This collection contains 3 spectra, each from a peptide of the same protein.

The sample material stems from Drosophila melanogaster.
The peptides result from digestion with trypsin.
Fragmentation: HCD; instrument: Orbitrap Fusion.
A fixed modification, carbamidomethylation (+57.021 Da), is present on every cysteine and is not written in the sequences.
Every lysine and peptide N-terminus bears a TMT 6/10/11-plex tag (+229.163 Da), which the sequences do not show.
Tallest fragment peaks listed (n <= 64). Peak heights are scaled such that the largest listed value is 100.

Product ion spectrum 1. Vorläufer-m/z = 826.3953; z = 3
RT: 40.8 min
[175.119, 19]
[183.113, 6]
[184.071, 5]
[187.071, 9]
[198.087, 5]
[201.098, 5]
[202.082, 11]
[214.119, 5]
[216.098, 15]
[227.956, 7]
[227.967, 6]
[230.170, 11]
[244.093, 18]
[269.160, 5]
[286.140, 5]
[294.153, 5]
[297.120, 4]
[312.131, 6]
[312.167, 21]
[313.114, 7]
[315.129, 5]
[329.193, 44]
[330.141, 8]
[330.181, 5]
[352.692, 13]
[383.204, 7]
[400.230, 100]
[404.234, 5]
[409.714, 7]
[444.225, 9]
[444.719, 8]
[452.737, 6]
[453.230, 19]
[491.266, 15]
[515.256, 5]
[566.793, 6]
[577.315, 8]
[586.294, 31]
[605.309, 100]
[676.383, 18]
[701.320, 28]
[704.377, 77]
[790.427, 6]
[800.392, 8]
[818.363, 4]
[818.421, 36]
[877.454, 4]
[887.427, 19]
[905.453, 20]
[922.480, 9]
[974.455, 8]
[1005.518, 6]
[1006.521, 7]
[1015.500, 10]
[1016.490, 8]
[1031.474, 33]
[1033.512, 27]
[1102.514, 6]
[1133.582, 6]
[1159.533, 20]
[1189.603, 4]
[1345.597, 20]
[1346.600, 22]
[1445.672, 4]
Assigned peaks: b4+ = 605.309, y4+ = 400.230, b5+ = 704.377, y3+ = 329.193, b6+ = 818.421, y11+ = 1031.474, y6+ = 586.294, y7+ = 701.320, b8+ = 1033.512, y15+ 13C = 1346.600, y3-NH3+ = 312.167, b7+ = 905.453, y15+ = 1345.597, y13+ = 1159.533, y1+ = 175.119, y9+ = 887.427, int. GEG = 244.093, a5+ = 676.383, int. SQ = 216.098, b3+ = 491.266, whole tag = 230.170, int. SN = 202.082, b8-H2O+ = 1015.500, int. GE = 187.071, y8+ = 800.392, y10+ = 974.455, int. NSQ = 330.141, b8-NH3+ = 1016.490, a4+ = 577.315, y4-NH3+ = 383.204, a8+ 13C = 1006.521, y12+ = 1102.514, a8+ = 1005.518, a6+ = 790.427, int. NSQ-H2O = 312.131, b2+ = 404.234, y5+ = 515.256, int. SN-H2O = 184.071, int. VGE = 286.140, int. GEGA = 315.129, int. SQ-H2O = 198.087, int. NV = 214.119, a7+ = 877.454, b10+ = 1189.603
Hits:
#1 SSSNVNSQVGEGAGSSVDADAPGR (99%)

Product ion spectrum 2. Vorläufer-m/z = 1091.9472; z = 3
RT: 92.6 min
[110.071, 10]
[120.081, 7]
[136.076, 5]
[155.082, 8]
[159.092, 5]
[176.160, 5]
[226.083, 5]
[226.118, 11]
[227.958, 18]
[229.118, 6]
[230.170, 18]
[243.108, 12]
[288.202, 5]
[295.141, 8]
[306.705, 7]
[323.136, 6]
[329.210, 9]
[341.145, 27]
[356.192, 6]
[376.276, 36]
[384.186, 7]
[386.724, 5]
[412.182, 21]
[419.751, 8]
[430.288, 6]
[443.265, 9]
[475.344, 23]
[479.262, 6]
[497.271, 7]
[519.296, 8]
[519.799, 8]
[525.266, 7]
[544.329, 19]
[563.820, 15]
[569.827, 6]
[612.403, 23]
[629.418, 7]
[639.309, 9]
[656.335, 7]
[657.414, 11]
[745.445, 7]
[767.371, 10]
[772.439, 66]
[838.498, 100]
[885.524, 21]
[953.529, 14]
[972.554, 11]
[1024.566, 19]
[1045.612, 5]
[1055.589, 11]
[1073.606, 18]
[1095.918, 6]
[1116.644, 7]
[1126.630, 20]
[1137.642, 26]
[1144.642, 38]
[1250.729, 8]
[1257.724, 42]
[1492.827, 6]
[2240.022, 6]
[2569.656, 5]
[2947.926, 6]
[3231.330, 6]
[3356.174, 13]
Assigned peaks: y5+ = 838.498, b5+ = 772.439, b10+ = 1257.724, b9+ = 1144.642, y1+ = 376.276, int. PGAD = 341.145, y8+ = 1137.642, y2+ = 475.344, y3+ = 612.403, int. PGADA = 412.182, b6+ = 885.524, b9-H2O+ = 1126.630, b3+ = 544.329, y7+ = 1024.566, whole tag = 230.170, b8+ = 1073.606, y6+ = 953.529, int. NQ = 243.108, int. PGA = 226.118, b7+ = 972.554, b8-H2O+ = 1055.589, b4+ = 657.414, imm(H) = 110.071, y5++ = 419.751, int. PG = 155.082, y9+ = 1250.729, a4+ = 629.418, y3++ = 306.705, int. PGADAI = 525.266, a9+ = 1116.644, b2+ = 430.288, y11+ = 1492.827, int. ID = 229.118, int. INQ = 356.192, a8+ = 1045.612
Hits:
#1 SLNIDLSTALPGADAINQIIADPEHVK (90%)

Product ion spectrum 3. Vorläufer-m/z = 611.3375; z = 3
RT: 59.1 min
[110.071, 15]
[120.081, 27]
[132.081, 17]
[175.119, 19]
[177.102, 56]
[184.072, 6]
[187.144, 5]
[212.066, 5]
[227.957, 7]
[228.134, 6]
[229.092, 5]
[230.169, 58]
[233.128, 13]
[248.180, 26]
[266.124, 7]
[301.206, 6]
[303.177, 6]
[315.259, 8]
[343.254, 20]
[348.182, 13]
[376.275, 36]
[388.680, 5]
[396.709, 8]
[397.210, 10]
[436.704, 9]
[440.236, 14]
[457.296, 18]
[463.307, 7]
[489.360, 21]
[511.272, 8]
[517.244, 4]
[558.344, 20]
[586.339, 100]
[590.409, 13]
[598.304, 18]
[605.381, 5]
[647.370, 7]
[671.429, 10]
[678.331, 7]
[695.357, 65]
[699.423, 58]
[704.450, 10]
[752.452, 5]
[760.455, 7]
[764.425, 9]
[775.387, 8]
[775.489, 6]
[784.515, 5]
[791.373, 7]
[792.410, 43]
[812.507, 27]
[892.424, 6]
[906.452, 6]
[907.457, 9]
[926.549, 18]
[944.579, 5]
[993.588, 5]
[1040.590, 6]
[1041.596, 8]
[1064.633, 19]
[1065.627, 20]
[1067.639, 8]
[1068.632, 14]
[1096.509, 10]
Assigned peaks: b3+ = 586.339, y6+ = 695.357, whole tag = 230.169, b4+ = 699.423, y7+ = 792.410, b5+ = 812.507, a3+ = 558.344, b1+ = 343.254, y1+ = 175.119, b2+ = 457.296, b6+ = 926.549, y5+ = 598.304, imm(H) = 110.071, y3+ = 440.236, y6++ = 348.182, a4+ = 671.429, y7++ = 396.709, y7-NH3+ = 775.387, y4+ = 511.272, a1+ = 315.259, int. HQ = 266.124, y6-NH3+ = 678.331, y8+ = 906.452, y2+ = 303.177, b7+ = 1040.590, int. LN = 228.134, int. NN = 229.092, a5+ = 784.515
Hits:
#1 INELLNNPPSAHQR (99%)

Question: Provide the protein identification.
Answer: Proteasomal ubiquitin receptor ADRM1 homolog (Rpn13, Q7K2G1).

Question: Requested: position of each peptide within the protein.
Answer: INELLNNPPSAHQR (118-131), SSSNVNSQVGEGAGSSVDADAPGR (217-240), SLNIDLSTALPGADAINQIIADPEHVK (241-267).

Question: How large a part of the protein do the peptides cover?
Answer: Coverage by residue: 65 of 389 (17%).